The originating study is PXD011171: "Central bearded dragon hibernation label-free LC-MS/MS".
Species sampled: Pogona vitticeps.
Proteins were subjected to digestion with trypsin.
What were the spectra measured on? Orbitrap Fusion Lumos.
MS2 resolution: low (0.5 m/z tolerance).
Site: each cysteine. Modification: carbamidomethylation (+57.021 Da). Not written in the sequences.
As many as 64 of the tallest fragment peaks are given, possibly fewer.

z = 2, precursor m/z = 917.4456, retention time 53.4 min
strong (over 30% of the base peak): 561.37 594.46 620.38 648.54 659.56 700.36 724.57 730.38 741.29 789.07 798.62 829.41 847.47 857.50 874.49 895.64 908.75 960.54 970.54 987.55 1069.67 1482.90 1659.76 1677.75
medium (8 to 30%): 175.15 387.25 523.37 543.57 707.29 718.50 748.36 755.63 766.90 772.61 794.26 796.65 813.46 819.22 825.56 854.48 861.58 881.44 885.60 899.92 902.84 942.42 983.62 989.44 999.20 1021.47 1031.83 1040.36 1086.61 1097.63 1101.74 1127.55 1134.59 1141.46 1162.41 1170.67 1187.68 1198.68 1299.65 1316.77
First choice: GAEEMETVIPTDVMRR
Confidence: 0.99
Modified residues: none
Molecular formula: C75H128N22O27S2
Precursor error: +0.3 ppm
Bond coverage: 9 of 15
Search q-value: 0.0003
Protein: protein deglycase (PARK7, A0A6J0U6X8)
Location: 13-28
Precursor neutral mass: 1832.877 Da
Residues the ladder does not order: G1-E3, P10-D12, V13-R15
Fragment ions: 175.15 is y1; 387.25 is b4; 561.37 is y4; 594.46 is y10²⁺; 724.57 is y12²⁺; 730.38 is b7-H2O; 748.36 is b7; 789.07 is y13²⁺; 829.41 is b8-H2O; 847.47 is b8; 857.50 is y7-NH3; 874.49 is y7; 908.75 is prec-H2O²⁺; 942.42 is b9-H2O; 960.54 is b9; 970.54 is y8-NH3; 987.55 is y8; 1086.61 is y9; 1170.67 is y10-NH3; 1187.68 is y10; 1299.65 is y11-NH3; 1316.77 is y11; 1659.76 is b15